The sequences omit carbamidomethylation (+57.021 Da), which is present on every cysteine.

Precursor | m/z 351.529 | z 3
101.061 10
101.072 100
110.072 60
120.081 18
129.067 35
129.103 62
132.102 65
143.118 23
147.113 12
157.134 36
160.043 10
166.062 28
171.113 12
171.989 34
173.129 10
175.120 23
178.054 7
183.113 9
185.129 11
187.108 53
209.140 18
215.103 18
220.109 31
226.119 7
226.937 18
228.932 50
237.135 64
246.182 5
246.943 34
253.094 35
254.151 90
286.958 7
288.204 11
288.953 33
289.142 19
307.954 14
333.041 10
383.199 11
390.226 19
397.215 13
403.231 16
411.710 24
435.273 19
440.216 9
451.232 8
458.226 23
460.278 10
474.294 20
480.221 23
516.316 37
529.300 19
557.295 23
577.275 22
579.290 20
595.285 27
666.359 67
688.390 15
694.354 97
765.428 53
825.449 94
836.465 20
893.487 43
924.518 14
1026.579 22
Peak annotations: 132.102 = y1 | 474.294 = y4 | 688.390 = y6 | 825.449 = y7 | 924.518 = y8 | 129.067 = b2 | 480.221 = b5 | 579.290 = b6 | 411.710 = b8(2+) | 101.072 = a2 | 451.232 = VHDV internal | 458.226 = DVKD internal | 110.072 = Imm-H
Best candidate: GAVHDVKDVL [confident, 99%]
Mods: none
Elemental formula: C46H77N13O15
Calculated mass: 1051.5662 Da
Cleavages seen: 7 of 9
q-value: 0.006
From protein: Dermcidin (DCD, P81605)
Precursor neutral mass: 1051.565 Da
Termini: one end was not made by the enzyme
Order not fixed by the main ion series: G1-A2, K7-D8

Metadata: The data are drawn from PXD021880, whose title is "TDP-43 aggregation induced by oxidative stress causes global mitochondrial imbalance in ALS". The sample material stems from Mus musculus. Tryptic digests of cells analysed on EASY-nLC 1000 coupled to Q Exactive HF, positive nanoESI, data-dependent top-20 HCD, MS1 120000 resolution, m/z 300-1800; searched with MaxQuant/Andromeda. Proteins were digested with trypsin. Measurements were performed with Q Exactive HF as the instrument. The peak lists were processed by MaxQuant, which moves fragments of known charge to their 1+ m/z.